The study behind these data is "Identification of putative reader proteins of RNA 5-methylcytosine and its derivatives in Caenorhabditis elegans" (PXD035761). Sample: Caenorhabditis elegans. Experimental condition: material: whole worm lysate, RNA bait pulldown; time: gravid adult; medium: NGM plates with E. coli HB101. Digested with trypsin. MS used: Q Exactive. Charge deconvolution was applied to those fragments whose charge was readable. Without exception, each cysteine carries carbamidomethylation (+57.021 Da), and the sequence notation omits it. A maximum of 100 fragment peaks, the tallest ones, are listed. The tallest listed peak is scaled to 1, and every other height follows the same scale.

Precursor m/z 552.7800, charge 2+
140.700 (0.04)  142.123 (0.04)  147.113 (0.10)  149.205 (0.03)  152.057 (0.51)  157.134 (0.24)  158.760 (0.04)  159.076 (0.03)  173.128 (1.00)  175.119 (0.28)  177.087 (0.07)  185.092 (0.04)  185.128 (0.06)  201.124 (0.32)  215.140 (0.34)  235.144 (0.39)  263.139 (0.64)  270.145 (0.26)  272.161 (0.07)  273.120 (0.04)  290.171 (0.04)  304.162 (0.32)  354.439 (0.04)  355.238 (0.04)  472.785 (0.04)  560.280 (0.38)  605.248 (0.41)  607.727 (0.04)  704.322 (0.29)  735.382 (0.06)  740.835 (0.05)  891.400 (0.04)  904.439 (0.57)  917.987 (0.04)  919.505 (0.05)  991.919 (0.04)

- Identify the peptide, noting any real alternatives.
  SISLVGEDER
Confidence in the match: near certain

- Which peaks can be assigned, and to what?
  173.128 = a2; 175.119 = y1; 201.124 = b2; 270.145 = b3-H2O; 304.162 = y2; 605.248 = y5; 704.322 = y6; 904.439 = y8

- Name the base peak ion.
  m/z 173.128 is due to a2, that is, the first 2 residues (SI), charge 1+, minus CO.

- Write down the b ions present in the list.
  b2.

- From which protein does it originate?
  RNA helicase (ddx-27, Q95XM9), residues 493 to 502.

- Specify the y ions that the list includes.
  y1, y2, y5, y6 and y8.